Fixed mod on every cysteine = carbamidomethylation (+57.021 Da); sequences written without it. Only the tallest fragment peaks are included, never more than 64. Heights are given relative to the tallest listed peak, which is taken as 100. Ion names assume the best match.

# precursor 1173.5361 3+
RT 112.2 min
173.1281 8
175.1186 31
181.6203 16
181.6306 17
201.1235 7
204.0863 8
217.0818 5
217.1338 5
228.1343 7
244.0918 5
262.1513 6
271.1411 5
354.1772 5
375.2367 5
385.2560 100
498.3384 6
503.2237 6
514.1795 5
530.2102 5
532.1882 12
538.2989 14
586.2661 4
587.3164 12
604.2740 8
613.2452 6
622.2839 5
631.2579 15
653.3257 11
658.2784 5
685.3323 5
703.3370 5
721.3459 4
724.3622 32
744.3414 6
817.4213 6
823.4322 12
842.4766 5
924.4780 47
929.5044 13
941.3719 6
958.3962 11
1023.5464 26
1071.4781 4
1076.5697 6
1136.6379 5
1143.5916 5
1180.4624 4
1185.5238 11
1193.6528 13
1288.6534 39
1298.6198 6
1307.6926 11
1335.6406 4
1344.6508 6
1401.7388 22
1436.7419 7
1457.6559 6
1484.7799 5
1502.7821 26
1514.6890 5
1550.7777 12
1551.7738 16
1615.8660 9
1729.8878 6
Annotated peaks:
175.1186	y1 +R
262.1513	y2 +S
375.2367	y3 +I
538.2989	y4 +Y
653.3257	y5 +D
724.3622	y6 +A
823.4322	y7 +V
924.4780	y8 +T
1023.5464	y9 +V
1136.6379	y10 +L
1193.6528	y11 +G
1307.6926	y12 +N
1436.7419	y13 +E
1550.7777	y14 +N
217.0818	b2 +TD
532.1882	b5 +EDA
631.2579	b6 +V
744.3414	b7 +L
514.1795	b5-H2O
613.2452	b6-H2O
1551.7738	y14+i
Top candidate: TDEDAVLMDGMTESDTASVNENGLVTVADYISR, probability 0.99
Modified residues: none
Chemical formula: C144H232N38O60S2
Theoretical neutral mass: 3517.5712 Da
Precursor error: +4.3 ppm
Explained intensity: 40%
Cleavages seen: 18 of 32
Measured neutral mass: 3517.586 Da
Order not shown by the fragments: T1-D2, E3-A5, M8-V19
Likely interfering peptide: TVSYNGVLGPECGTENLNLTLDPFSENTIPLR (3+), giving b2 201.1235, y3 385.2560, y4 498.3384, b6 622.2839, y7 842.4766, y8 929.5044, y9 1076.5697, y11 1288.6534, y12 1401.7388, y13 1502.7821, y14 1615.8660

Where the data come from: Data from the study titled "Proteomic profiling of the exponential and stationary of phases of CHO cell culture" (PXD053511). organism=Cricetulus griseus. The sample: strain: CHO-K1GS (non-antibody producing); material: cell pellet; medium: CD FortiCHO with 4 mM L-glutamine; treatment: cycloheximide before harvest; dose: 100 µg/ml for 5 min; time: 96 h (exponential phase). enzyme=trypsin. The spectra come from Orbitrap Eclipse, and fragmentation was by HCD.